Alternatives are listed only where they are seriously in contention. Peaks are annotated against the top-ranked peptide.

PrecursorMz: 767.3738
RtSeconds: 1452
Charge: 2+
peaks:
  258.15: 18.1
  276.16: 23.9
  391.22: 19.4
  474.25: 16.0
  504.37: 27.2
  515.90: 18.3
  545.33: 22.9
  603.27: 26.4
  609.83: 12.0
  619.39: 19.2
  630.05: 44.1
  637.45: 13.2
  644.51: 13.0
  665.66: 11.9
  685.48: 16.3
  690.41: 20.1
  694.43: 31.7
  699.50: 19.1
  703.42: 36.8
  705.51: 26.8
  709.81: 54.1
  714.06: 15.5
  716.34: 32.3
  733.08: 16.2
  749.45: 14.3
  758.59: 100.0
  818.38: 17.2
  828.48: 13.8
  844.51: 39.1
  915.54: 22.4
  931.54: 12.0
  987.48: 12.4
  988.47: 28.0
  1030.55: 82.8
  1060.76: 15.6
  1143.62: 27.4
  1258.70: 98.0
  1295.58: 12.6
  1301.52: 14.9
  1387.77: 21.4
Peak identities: y2 276.16, y3 391.22, y4 504.37, y5 619.39, y6 690.41, y7 818.38, y8 931.54, y9 1060.76, y12(2+) 709.81, b4 474.25, b5 603.27, b6 716.34, b7 844.51, b8 915.54, b9 1030.55, b9(2+) 515.90, b10 1143.62, b11 1258.70, b11(2+) 630.05, b12 1387.77, b12(2+) 694.43, y2-H2O 258.15, precursor-H2O(2+) 758.59
Suggested sequence: DRSDEIKADIDEK
Match confidence: 99%
Formula: C62H104N18O27
Calculated monoisotopic mass: 1532.7318 Da
Mass error: +0.8 ppm
Explained intensity: 72%
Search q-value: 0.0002
Measured neutral mass: 1532.733 Da

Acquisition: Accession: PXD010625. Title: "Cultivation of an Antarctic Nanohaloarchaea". The sample: run type: fraction series; organism: Candidatus Nanohaloarchaeum antarcticus with Halorubrum lacusprofundi (enrichment co-culture); material: cells (whole cell protein extract); extract: SDS-PAGE gel slice, in-gel trypsin digest; fraction: gel slice 95-175 kDa. Digested with trypsin. Instrument = Orbitrap Fusion Lumos. Fragment m/z values are accurate only to about 0.5.